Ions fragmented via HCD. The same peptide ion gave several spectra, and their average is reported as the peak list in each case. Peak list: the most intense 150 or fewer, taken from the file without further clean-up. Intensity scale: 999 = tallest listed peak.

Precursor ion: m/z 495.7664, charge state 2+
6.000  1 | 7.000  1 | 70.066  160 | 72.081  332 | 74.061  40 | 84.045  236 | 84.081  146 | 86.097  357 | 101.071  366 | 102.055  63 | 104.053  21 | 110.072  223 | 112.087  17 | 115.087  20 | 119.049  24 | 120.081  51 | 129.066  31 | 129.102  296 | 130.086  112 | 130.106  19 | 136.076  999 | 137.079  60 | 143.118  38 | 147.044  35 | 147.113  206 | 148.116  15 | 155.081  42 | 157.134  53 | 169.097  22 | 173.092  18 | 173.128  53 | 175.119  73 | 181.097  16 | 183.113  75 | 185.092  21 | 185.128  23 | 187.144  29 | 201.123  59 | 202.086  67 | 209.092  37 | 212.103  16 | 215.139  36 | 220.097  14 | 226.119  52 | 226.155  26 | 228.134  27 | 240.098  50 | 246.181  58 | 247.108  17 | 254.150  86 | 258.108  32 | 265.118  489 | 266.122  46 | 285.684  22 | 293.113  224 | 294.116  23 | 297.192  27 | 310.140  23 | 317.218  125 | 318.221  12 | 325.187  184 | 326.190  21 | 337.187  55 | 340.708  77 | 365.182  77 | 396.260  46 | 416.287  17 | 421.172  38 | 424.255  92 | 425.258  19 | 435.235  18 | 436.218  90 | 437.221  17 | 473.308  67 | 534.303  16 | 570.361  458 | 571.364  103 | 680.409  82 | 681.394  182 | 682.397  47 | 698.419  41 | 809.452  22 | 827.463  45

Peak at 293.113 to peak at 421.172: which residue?
With a residue mass of 128.059, glutamine (Q) matches the gap of 128.059.

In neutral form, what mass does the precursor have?
Take the m/z, subtract 1.00728, multiply what remains by 2, and you get 989.518 Da.

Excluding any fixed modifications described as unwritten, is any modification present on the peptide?
Modifications to report: none.

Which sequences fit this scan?
YEQPGVAVK
Estimated probability: 0.99
Other possibilities: nothing close

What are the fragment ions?
y1 at 147.11, y2 at 246.18, y3 at 317.22, y4 at 416.29, y5 at 473.31, y6 at 570.36, y6^2+ at 285.68, y7 at 698.42, y8 at 827.46, b2 at 293.11, b3 at 421.17, y1-H2O at 129.10, y1-NH3 at 130.09, y7-NH3 at 681.39, y8-H2O at 809.45, a2 at 265.12, int(PG) at 155.08, int(QP) at 226.12, int(GVA) at 228.13, int(EQ-H2O) at 240.10, int(PGV) at 254.15, int(EQ) at 258.11, int(PGVA) at 325.19, int(PGVAV) at 424.26, imm(P) at 70.07, imm(V) at 72.08, imm(E-H2O) at 84.05, imm(K-NH3) at 84.08, imm(Q) at 101.07, imm(E) at 102.06, imm(Y) at 136.08, y1-H2O M+1 at 130.11, imm(Y) M+1 at 137.08, y1 M+1 at 148.12, a2 M+1 at 266.12, b2 M+1 at 294.12, y3 M+1 at 318.22, int(PGVA) M+1 at 326.19, int(PGVAV) M+1 at 425.26, y6 M+1 at 571.36, y7-NH3 M+1 at 682.40

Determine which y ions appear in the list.
y1, y2, y3, y4, y5, y6, y7 and y8.

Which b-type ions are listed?
b2 and b3.

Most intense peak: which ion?
The ion imm(Y) gives the peak at m/z 136.076; it corresponds to the immonium ion of tyrosine.

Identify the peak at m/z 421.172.
What appears at m/z 421.172 is b3, namely the first 3 residues (YEQ), charge 1+.